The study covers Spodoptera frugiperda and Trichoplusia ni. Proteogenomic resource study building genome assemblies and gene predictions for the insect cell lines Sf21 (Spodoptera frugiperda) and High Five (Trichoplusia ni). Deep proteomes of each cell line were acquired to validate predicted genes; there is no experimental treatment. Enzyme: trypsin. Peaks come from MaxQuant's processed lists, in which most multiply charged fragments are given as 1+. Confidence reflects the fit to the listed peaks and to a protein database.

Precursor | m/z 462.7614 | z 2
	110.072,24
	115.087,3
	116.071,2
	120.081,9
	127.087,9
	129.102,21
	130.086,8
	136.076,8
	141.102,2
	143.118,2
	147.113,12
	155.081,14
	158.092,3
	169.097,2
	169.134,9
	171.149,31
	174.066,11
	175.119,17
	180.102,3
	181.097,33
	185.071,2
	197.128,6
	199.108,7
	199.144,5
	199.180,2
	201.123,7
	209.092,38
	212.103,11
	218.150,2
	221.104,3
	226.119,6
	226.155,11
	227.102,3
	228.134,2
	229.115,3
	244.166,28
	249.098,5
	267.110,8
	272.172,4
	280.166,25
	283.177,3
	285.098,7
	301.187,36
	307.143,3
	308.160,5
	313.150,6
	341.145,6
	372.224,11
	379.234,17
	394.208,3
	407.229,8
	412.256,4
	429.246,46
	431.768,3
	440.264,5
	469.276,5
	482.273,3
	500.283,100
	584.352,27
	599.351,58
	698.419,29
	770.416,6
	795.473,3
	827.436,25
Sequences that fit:
#1 EPVVAGAGPK (0.99)
Mods: none
Chemical formula: C41H69N11O13
Calculated monoisotopic mass: 923.5076 Da
Matched intensity: 62%
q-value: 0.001
Protein: non-specific serine/threonine protein kinase (LOC118273005, A0A9R0D9S7)
Fragment ions:
| m/z | ion |
|---|---|
| 147.113 | y1 |
| 244.166 | y2 |
| 301.187 | y3 |
| 372.224 | y4 |
| 429.246 | y5 |
| 500.283 | y6 |
| 599.351 | y7 |
| 698.419 | y8 |
| 795.473 | y9 |
| 227.102 | b2 |
| 129.102 | y1-H2O |
| 130.086 | y1-NH3 |
| 226.155 | y2-H2O |
| 283.177 | y3-H2O |
| 209.092 | b2-H2O |
| 308.160 | b3-H2O |
| 407.229 | b4-H2O |
| 199.108 | a2 |
| 127.087 | GP-CO internal |
| 155.081 | GP internal |
| 169.134 | PV-CO internal |
| 171.149 | VV-CO internal |
| 197.128 | PV internal |
| 199.144 | VV internal |
| 226.119 | AGP internal |
| 228.134 | VAG internal |